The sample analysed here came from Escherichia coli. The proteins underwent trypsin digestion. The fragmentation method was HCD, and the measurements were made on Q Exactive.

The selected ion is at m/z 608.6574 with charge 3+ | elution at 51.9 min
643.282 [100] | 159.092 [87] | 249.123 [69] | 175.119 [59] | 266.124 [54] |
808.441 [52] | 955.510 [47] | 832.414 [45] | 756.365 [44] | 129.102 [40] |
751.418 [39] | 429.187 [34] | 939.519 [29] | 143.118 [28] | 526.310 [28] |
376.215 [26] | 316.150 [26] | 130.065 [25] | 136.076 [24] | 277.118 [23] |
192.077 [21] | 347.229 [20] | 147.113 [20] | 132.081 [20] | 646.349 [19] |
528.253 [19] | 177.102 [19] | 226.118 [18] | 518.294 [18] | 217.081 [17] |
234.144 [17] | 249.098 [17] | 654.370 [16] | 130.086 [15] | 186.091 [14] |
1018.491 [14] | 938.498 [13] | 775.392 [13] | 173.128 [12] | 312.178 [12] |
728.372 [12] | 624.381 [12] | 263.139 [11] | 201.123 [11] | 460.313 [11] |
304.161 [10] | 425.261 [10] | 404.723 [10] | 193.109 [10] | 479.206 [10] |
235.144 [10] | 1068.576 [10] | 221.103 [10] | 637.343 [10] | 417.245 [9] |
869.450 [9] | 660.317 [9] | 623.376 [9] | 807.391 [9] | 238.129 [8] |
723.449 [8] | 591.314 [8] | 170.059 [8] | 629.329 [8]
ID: [Carbamidomethyl]-AHYVDIIFGPQTLHR
Chance of being right: 0.55
Not ruled out: AH[Carbamidomethyl]YVDIIFGPQTLHR - 0.20
The peaks do not settle the modification site.
Fragment assignments for the leading candidate:
175.12	y1
312.18	y2
425.26	y3
526.31	y4
654.37	y5
751.42	y6
376.22	y6^2
808.44	y7
404.72	y7^2
955.51	y8
266.12	b2
429.19	b3
528.25	b4
643.28	b5
756.37	b6
869.45	b7
637.34	y5-NH3
238.13	a2
728.37	a6
226.12	PQ internal
235.14	YV-CO internal
263.14	YV internal
136.08	immonium Y